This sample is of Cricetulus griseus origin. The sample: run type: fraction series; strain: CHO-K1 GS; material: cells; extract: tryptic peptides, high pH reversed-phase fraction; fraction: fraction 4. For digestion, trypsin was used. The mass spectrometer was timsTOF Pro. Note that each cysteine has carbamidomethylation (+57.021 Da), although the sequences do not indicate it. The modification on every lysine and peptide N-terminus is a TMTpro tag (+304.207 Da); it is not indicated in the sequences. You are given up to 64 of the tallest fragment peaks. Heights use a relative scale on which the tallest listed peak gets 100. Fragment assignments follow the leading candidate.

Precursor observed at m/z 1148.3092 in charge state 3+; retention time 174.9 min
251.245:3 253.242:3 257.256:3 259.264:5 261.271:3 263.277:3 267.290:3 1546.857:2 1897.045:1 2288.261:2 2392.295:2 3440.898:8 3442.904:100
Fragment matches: b(9) (1546.857), y(18) (1897.045), b(16) (2288.261), y(23) (2392.295), precursor (3442.904)
First choice: CGPKPPPGFPGLETMLPLLLTAVSEGR (0.60); else another sequence or form (0.40)